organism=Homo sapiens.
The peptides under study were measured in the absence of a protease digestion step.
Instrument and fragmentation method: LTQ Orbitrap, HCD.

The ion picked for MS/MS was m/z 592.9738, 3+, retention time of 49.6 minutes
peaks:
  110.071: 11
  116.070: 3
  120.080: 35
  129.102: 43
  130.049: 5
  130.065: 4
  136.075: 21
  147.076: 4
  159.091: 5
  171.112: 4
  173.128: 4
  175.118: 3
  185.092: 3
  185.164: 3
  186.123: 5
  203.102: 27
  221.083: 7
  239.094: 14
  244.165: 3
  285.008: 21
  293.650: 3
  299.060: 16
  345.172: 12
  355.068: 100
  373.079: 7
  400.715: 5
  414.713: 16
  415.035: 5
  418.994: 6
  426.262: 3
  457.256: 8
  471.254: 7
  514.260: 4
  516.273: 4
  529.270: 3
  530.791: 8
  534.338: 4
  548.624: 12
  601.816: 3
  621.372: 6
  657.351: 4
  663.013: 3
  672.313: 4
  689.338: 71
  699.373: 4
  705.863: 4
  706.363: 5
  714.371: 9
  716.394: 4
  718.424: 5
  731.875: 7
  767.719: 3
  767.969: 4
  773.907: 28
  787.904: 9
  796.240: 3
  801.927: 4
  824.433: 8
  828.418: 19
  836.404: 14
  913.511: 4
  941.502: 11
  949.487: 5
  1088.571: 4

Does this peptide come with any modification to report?
Yes; acetylation on the N-terminus.

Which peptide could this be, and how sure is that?
* [+42.0106]-SGKDRIEIFPSRMAQ, probability 99%

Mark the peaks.
120.080	immonium F
130.049	b1
147.076	y1
293.650	b5 2+
345.172	y6 2+
414.713	b7 2+
471.254	b8 2+
514.260	internal DRIE
672.313	y6-NH3
689.338	y6
699.373	b6
706.363	b12-NH3 2+
731.875	y12 2+
824.433	y14 2+
828.418	b7
836.404	y7
913.511	a8
941.502	b8
949.487	y8
1088.571	b9

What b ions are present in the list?
b1, b5, b6, b7, b8 and b9.